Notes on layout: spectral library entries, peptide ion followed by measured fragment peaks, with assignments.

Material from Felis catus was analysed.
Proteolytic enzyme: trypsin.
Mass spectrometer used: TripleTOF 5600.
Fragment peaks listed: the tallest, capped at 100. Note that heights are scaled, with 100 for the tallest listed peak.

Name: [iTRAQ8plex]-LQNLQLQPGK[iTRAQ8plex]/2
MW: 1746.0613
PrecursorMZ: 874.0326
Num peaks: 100
110.073 16
136.078 20
138.057 58
141.096 15
143.106 23
145.101 19
147.110 13
158.094 28
160.086 14
168.070 13
175.124 19
186.087 16
201.188 42
203.186 31
204.085 23
205.194 23
219.193 36
221.194 18
223.202 20
305.203 23
305.216 13
314.101 21
316.124 10
356.190 14
366.161 11
374.214 13
376.240 13
376.265 11
390.293 17
418.284 53
418.298 43 b1
434.242 19
451.307 23
451.324 22 y1
483.184 12
492.280 14
503.226 19
504.258 11
507.283 13
508.332 12 y2
546.349 41 b2
552.281 10
564.312 12
605.355 19
605.385 100 y3
605.406 55
605.432 15
606.377 13
613.305 11
660.377 20
660.414 15
694.358 10
716.416 15 y4-17
733.462 15 y4
754.382 12
759.505 10
773.479 13 b4
774.490 16
845.336 11
846.532 19 y5
853.445 18
857.354 11
884.505 14 b5-17
901.539 17 b5
902.581 11
956.511 11
957.561 12 y6-17
958.516 12
967.515 10
968.536 10
972.460 10
1014.610 12 b6
1014.648 30
1015.594 15
1031.625 10
1065.511 25
1065.552 16
1065.588 11
1066.571 51
1067.534 27
1067.610 19
1142.644 38
1142.682 26 b7
1142.734 15
1143.713 11
1144.634 14
1229.595 10
1230.654 12
1313.707 11
1329.707 10
1357.630 10
1441.821 22
1442.757 12
1442.887 16
1443.832 10
1502.777 21
1730.029 35
1745.834 33
1745.908 33
1747.974 61
Assignment confidence: very strong, 99%

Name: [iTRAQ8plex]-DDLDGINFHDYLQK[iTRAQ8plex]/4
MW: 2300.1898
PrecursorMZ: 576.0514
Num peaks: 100
110.072 39 Imm-H
129.102 3
136.076 7 Imm-Y
139.089 5
141.095 5
143.100 8
143.110 8
145.106 16
147.112 5
149.117 5
153.110 11
158.095 4
159.094 5
161.114 3
163.114 3
175.120 13
176.120 3
188.150 4
197.129 3
201.124 3
201.184 25
203.186 11
205.191 12
213.083 4
215.140 7
219.195 15
221.196 6
223.202 5
229.121 3
231.097 3
240.134 5
243.136 3
249.124 4
253.093 16
258.146 4
268.110 3
273.120 5
277.119 6
285.136 6
285.159 3
290.149 3
298.158 3
305.214 10 intact tag
326.166 3
359.694 6
381.166 3
398.146 5
400.155 5
400.172 6
404.158 4
410.149 3
414.274 10
416.154 3 int HDY
418.297 3
419.242 3
420.237 34 b1
421.189 7
421.225 3
442.268 40
443.285 4
451.316 30 y1
514.207 8
517.259 3 b2-18
533.322 5
534.263 5
534.280 3
535.266 100 b2
536.287 6
561.354 3
561.362 4 y2-18
562.338 11
562.357 6 y2-17
579.378 7 y2
589.341 3
635.319 16
648.344 11 b3
684.296 3
684.319 3
692.463 3 y3
719.367 3
747.360 3
763.366 10
763.387 9 b4
764.352 5
765.367 6
820.366 8
820.395 13 b5
820.419 5
847.418 8
847.422 4
877.418 3
877.449 3
933.500 3 b6
970.539 6 y5
1007.503 3
1029.498 3 b7-18
1047.519 9 b7
1107.604 3 y6
1446.698 7 b10
1581.763 3
Assignment confidence: very strong, 99%

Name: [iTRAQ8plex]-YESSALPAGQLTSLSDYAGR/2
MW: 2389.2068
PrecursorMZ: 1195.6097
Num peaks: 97
139.087 1
141.093 2
143.106 4
145.105 4
147.110 1
149.115 1
175.120 2 y1
201.182 4
203.185 1
205.191 2
219.191 3
221.193 1
223.199 1
232.143 1 y2
272.168 2
303.178 1 y3
304.226 1
305.211 4 intact tag
354.180 1 int PAGQ
392.242 2
418.291 3
418.311 2
440.268 2
440.284 3 a1
466.242 18 y4
467.233 2
468.275 14 b1
548.358 1
569.308 1
569.329 1 a2
581.266 1 y5
583.296 1
597.287 2 y11-17^2
597.313 10 b2
597.338 3
656.353 2 a3
666.340 1 b3-18
668.286 1
668.305 1 y6
684.323 1
684.347 16 b3
685.376 2
716.359 1
743.389 1 a4
753.370 3 b4-18
771.357 3
771.384 4 b4
781.389 1 y7
797.437 5
798.426 4
814.398 1
814.432 3 a5
824.382 3
824.417 4 b5-18
824.439 2
825.403 2
841.432 1
842.406 14
842.430 11 b5
842.454 6
843.385 2
868.401 1
868.427 2 y8
927.501 1
927.532 1
955.470 10
955.510 32 b6
956.558 1
969.435 1
969.470 4 y9
1067.577 1
1082.537 2 y10
1082.589 2
1084.541 1
1084.578 1
1123.609 2 b8
1186.606 3 parent-18^2
1187.139 1
1197.591 1
1267.624 3 y12
1267.671 1
1338.651 1 y13
1417.651 1
1417.701 2 y14-18
1435.715 34 y14
1435.755 28
1435.823 3
1436.649 3
1436.685 4
1437.631 1
1437.793 2
2095.102 3
2209.143 1
2389.412 2
2390.220 100 parent
2391.287 22
2571.334 1
Assignment confidence: very strong, 99%

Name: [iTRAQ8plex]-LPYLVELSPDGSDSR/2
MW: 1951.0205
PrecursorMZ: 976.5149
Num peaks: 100
129.100 3
136.076 6 Imm-Y
138.054 3
139.086 6
141.094 4
143.100 2
143.111 4
145.100 5
145.114 2
147.112 4
149.116 4
159.086 3
168.066 3
175.119 11 y1
185.163 3
201.186 7
203.180 5
204.086 5
205.192 3
213.160 2
219.194 7
221.196 2
223.197 2
228.135 2
233.135 4
257.092 2
259.089 3
261.122 5
262.151 21 y2
288.206 3
298.151 2
304.223 7
305.209 18
318.095 4
374.211 6
389.186 2
390.301 9 a1
404.277 3
417.287 3
418.296 72 b1
420.238 5
426.190 3
445.264 2
451.324 4
460.243 3
476.219 3
491.226 3
514.201 2
521.233 26 y5
522.257 4
581.333 3
583.294 3
602.337 2
612.294 2
660.408 3 b3-18
678.406 4 b3
713.370 2
715.397 3 int PYLVEL
733.310 5 y7
733.332 4
734.293 2
784.429 4
791.350 4
791.480 2
802.427 3
814.454 2
820.335 4 y8
821.358 3
933.416 6
933.433 3 y9
933.483 3
959.480 2
978.448 3
1014.524 2
1019.616 3 b6
1027.500 2
1062.441 5
1062.499 3
1084.509 2
1142.584 3
1159.532 2
1161.519 5 y11
1161.574 4
1163.553 4
1197.644 3
1200.596 3
1203.562 2
1219.717 3 b8
1238.596 3
1255.612 3
1274.562 5
1274.616 5 y12
1274.663 4
1322.642 3
1328.649 2
1374.669 3
1387.729 2
1952.017 100 parent
1952.252 2
1952.785 4
Assignment confidence: very strong, 99%